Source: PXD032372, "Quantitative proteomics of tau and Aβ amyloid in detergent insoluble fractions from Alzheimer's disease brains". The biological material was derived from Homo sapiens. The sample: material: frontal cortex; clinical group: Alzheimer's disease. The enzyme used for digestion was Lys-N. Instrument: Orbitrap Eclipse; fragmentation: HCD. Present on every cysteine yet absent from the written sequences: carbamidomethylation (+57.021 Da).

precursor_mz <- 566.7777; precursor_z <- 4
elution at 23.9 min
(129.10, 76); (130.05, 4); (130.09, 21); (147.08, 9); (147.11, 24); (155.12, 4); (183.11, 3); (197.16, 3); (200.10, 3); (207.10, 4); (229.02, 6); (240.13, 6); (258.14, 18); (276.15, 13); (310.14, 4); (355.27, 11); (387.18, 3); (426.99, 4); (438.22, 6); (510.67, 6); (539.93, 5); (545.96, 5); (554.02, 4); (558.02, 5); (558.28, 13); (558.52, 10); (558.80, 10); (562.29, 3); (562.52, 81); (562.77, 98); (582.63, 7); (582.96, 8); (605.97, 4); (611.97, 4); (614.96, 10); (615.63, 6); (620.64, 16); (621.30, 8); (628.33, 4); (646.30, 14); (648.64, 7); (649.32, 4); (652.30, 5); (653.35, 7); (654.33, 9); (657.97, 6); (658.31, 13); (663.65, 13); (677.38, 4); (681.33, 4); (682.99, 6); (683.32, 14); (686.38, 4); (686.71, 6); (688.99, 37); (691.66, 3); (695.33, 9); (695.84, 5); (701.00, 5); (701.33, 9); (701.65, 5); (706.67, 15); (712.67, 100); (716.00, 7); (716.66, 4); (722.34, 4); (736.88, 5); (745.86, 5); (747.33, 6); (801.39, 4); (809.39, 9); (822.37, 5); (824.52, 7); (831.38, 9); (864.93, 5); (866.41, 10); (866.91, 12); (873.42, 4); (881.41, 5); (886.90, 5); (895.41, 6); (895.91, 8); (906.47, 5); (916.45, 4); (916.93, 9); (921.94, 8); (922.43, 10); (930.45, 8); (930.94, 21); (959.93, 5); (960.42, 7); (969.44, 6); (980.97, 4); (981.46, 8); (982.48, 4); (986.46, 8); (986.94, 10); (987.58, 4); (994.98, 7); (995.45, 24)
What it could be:
  KAQFERDLQTRDEQNEEK (99%)
Molecular formula: C93H150N30O36
Monoisotopic mass: 2263.0829 Da
Matched intensity: 60%
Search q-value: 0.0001
Protein match: Myosin-10 (MYH10, P35580)
Location: 1573-1590
Protein's organism: Homo sapiens
Precursor neutral mass: 2263.082 Da
Interpreted peaks: 147.11 -> y1, 276.15 -> y2, 695.33 -> y11(2+), 895.41 -> y14(2+), 646.30 -> y15(3+), 688.99 -> y16(3+), 712.67 -> y17(3+), 438.22 -> b7(2+), 558.80 -> b9(2+), 809.39 -> b13(2+), 539.93 -> b13(3+), 873.42 -> b14(2+), 582.63 -> b14(3+), 930.45 -> b15(2+), 620.64 -> b15(3+), 994.98 -> b16(2+), 663.65 -> b16(3+), 706.67 -> b17(3+), 129.10 -> y1-18, 130.09 -> y1-17, 258.14 -> y2-18, 387.18 -> y3-18, 822.37 -> y13-17(2+), 886.90 -> y14-17(2+), 959.93 -> y15-18(2+), 960.42 -> y15-17(2+), 183.11 -> b2-17, 864.93 -> b14-17(2+), 921.94 -> b15-17(2+), 986.46 -> b16-17(2+), 562.29 -> p-18(4+), 562.52 -> p-17(4+), 200.10 -> AQ internal, 562.77 -> p-17(4+)+i, 895.91 -> y14(2+)+i